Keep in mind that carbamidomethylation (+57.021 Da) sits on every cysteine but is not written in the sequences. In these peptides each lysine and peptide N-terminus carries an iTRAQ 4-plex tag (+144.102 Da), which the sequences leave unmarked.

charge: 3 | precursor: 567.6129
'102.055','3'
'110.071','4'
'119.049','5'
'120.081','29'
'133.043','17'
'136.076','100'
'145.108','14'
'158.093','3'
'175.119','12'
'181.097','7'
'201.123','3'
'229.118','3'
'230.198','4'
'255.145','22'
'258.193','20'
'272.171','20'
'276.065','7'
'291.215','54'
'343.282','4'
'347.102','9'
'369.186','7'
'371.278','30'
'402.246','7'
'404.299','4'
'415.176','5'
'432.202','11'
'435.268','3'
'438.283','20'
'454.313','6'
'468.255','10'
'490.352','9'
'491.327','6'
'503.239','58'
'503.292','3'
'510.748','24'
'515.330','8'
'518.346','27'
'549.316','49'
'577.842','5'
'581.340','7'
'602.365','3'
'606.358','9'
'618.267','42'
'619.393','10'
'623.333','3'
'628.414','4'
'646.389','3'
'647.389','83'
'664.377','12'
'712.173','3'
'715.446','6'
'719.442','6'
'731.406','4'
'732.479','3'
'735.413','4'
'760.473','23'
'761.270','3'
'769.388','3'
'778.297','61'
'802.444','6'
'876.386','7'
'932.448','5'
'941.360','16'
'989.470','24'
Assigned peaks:
  175.119 y(1)
  272.171 y(2)
  432.202 y(3)
  503.239 y(4)
  618.267 y(5)
  778.297 y(6)
  941.360 y(7)
  258.193 b(1)
  371.278 b(2)
  518.346 b(3)
  647.389 b(4)
  760.473 b(5)
  158.093 y(1)-NH3
  255.145 y(2)-NH3
  415.176 y(3)-NH3
  761.270 y(6)-NH3
  230.198 a(1)
  343.282 a(2)
  490.352 a(3)
  619.393 a(4)
  732.479 a(5)
  276.065 int. CD
  347.102 int. CDA
  102.055 imm(E)
  120.081 imm(F)
  133.043 imm(C(cam))
  136.076 imm(Y)
  145.108 cleaved tag
Assignment: LIFELYCDACPR
Estimated confidence: 99%
Theoretical neutral mass: 1699.8184 Da; Precursor error: -0.9 ppm; Intensity explained: 65%; Measured neutral mass: 1699.817 Da

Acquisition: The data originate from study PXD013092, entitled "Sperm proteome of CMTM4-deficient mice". The sample was obtained from Mus musculus. Conditions of this sample: material: sperm; itraq mix: Cmtm4 knockout and wild type. Digestion of the proteins employed trypsin. Spectra were acquired on Q Exactive.